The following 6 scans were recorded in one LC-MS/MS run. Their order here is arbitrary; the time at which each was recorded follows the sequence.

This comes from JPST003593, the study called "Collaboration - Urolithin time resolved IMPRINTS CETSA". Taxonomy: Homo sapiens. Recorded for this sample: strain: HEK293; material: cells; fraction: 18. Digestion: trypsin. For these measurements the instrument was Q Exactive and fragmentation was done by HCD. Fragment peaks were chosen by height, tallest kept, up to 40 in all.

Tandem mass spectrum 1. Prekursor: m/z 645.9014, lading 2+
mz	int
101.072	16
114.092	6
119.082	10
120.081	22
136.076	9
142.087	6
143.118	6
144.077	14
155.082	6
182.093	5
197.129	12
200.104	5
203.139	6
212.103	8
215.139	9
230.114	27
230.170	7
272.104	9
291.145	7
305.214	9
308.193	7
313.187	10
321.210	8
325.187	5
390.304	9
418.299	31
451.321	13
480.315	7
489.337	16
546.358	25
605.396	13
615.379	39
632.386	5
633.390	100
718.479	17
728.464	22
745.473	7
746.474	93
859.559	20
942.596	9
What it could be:
1. [TMTpro]-LAGSLLTQAL, 0.99
Interpreted peaks: 633.390 -> b4, 746.474 -> b5, 615.379 -> b4-H2O, 418.299 -> b1, 230.114 -> TQ internal, 546.358 -> b3, 728.464 -> b5-H2O, 859.559 -> b6, 718.479 -> a5, 101.072 -> Q immonium, 489.337 -> b2, 605.396 -> a4, 197.129 -> LT-H2O internal, 313.187 -> y3-H2O, 390.304 -> a1, 305.214 -> intact tag, 215.139 -> LT internal, 942.596 -> b7-H2O, 212.103 -> TQ-H2O internal, 203.139 -> y2, 114.092 -> y1-H2O, 200.104 -> QA internal
Eluted at 71.6 min

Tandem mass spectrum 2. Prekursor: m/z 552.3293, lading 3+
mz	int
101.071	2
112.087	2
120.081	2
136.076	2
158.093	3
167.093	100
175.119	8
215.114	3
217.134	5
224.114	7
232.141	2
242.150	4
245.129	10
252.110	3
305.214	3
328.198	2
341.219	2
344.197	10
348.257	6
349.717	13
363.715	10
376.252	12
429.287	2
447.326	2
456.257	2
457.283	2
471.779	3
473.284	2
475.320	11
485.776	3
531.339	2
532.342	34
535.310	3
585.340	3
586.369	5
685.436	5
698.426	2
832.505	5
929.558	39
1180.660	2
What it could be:
1. [TMTpro]-AVGH[Carbamidomethyl]PFVIQLGR, 0.90
Interpreted peaks: 929.558 -> y8, 532.342 -> b3, 376.252 -> b1, 475.320 -> b2, 245.129 -> PF internal, 344.197 -> PFV internal, 363.715 -> b4++, 175.119 -> y1, 224.114 -> GH[Carbamidomethyl]-CO internal, 348.257 -> a1, 685.436 -> y6, 832.505 -> y7, 217.134 -> PF-CO internal, 586.369 -> y5, 242.150 -> IQ internal, 158.093 -> y1-NH3, 485.776 -> b6++, 585.340 -> PFVIQ internal, 252.110 -> GH[Carbamidomethyl] internal, 535.310 -> b7++, 305.214 -> intact tag, 215.114 -> y2-NH3, 120.081 -> F immonium, 1180.660 -> y10, 698.426 -> PFVIQL internal, 328.198 -> y3-NH3, 457.283 -> PFVI internal, 447.326 -> a2, 232.141 -> y2, 341.219 -> VIQ internal, 473.284 -> y4, 456.257 -> y4-NH3, 101.071 -> Q immonium, 112.087 -> R-NH3 immonium
Eluted at 47.3 min

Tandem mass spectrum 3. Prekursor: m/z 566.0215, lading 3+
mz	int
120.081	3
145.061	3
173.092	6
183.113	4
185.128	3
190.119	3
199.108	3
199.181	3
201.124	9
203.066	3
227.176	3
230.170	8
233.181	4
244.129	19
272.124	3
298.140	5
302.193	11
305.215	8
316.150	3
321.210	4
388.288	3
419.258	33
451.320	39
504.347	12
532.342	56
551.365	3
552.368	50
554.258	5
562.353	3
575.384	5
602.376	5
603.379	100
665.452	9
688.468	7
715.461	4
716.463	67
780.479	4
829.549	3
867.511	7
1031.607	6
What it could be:
1. [TMTpro]-NIALLSDLTK[TMTpro], 0.99
Interpreted peaks: 603.379 -> b3, 716.463 -> b4, 532.342 -> b2, 552.368 -> y2, 451.320 -> y1, 419.258 -> b1, 504.347 -> a2, 201.124 -> LS internal, 665.452 -> y3, 305.215 -> intact tag, 688.468 -> a4, 867.511 -> y5, 1031.607 -> b7, 298.140 -> LSD-H2O internal, 575.384 -> a3, 780.479 -> y4, 183.113 -> LS-H2O internal, 316.150 -> LSD internal, 199.181 -> LL-CO internal, 829.549 -> b5, 227.176 -> LL internal, 203.066 -> SD internal, 185.128 -> IA internal
Eluted at 61.9 min

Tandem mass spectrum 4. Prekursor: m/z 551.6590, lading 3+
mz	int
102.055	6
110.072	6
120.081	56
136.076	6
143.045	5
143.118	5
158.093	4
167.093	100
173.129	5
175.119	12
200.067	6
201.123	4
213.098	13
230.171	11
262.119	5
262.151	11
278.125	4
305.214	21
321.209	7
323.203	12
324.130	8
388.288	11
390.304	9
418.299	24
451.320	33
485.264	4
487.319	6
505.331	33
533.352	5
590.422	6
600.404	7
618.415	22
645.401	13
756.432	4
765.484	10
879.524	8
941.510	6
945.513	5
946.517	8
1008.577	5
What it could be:
1. [TMTpro]-ISIFNEH[Carbamidomethyl]K[TMTpro], 0.90
Interpreted peaks: 120.081 -> F immonium, 451.320 -> y1, 505.331 -> b2, 418.299 -> b1, 618.415 -> b3, 305.214 -> intact tag, 645.401 -> y2, 323.203 -> y2++, 765.484 -> b4, 390.304 -> a1, 879.524 -> b5, 324.130 -> EH[Carbamidomethyl] internal, 600.404 -> b3-H2O, 110.072 -> H immonium, 590.422 -> a3, 102.055 -> E immonium, 487.319 -> b2-H2O, 262.119 -> FN internal, 1008.577 -> b6, 173.129 -> SI-CO internal, 756.432 -> y3-H2O, 201.123 -> SI internal
Eluted at 45.7 min

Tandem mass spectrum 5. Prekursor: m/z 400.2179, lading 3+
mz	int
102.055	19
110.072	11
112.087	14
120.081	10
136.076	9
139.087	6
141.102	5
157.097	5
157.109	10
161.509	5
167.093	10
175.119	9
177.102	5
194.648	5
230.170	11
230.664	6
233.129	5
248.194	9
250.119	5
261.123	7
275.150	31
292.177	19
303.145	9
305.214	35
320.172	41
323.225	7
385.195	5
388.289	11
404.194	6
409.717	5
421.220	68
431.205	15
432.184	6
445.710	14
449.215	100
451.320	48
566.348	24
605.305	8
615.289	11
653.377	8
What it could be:
1. RYEPSDK[TMTpro], 0.98
Interpreted peaks: 449.215 -> b3, 421.220 -> a3, 451.320 -> y1, 320.172 -> b2, 305.214 -> intact tag, 566.348 -> y2, 292.177 -> a2, 102.055 -> E immonium, 431.205 -> b3-H2O, 112.087 -> R-NH3 immonium, 615.289 -> b5-H2O, 136.076 -> Y immonium, 303.145 -> b2-NH3, 653.377 -> y3, 432.184 -> b3-NH3
Eluted at 20.4 min

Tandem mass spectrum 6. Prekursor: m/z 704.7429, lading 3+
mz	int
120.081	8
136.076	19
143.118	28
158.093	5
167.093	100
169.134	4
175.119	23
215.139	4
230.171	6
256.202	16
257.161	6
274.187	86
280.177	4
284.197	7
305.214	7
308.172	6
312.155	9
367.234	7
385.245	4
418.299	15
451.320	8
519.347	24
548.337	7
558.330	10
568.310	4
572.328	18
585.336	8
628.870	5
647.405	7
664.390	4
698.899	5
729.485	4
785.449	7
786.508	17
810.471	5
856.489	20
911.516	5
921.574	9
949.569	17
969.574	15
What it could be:
1. [TMTpro]-LTPLGYH[Carbamidomethyl]LASLPVDVR, 0.90
Interpreted peaks: 274.187 -> y2, 519.347 -> b2, 175.119 -> y1, 856.489 -> y8, 136.076 -> Y immonium, 572.328 -> b7++, 786.508 -> b5, 949.569 -> b6, 969.574 -> y9, 418.299 -> b1, 921.574 -> a6, 312.155 -> PVD internal, 585.336 -> y5, 785.449 -> y7, 305.214 -> intact tag, 257.161 -> y2-NH3, 308.172 -> H[Carbamidomethyl]L internal, 698.899 -> b10-H2O++, 158.093 -> y1-NH3, 628.870 -> b8++, 729.485 -> b4, 280.177 -> H[Carbamidomethyl]L-CO internal, 664.390 -> b9++, 385.245 -> LASL internal, 568.310 -> y5-NH3
Eluted at 58.7 min